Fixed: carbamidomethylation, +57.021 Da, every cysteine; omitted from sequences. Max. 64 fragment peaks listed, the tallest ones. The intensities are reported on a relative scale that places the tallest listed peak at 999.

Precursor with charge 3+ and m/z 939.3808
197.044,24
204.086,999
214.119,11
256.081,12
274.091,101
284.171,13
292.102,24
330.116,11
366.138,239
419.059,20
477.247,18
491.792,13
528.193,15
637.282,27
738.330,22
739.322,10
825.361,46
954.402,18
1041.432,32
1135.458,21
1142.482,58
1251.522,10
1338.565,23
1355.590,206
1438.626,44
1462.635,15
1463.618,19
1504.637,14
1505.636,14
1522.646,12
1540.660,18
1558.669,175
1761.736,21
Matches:
* NVTSESTCCVAK carrying about 1461 Da of N-glycan of unsettled composition (90%)
Annotation: HexNAc oxonium = 204.086, HexHexNAc oxonium = 366.138, Y0 = 1355.590, Y1 = 1558.669, y10 = 1142.482, y7 = 825.361, y9 = 1041.432, y5 = 637.282, y6 = 738.330, Y2 = 1761.736, y4 = 477.247, y8 = 954.402, Hex2HexNAc oxonium = 528.193, b2 = 214.119

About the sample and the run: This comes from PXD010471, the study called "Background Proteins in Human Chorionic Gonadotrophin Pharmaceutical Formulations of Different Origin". The sample under study is from Homo sapiens. Enzyme used for proteolysis: trypsin. Spectra were acquired by HCD fragmentation; the instrument was Q Exactive.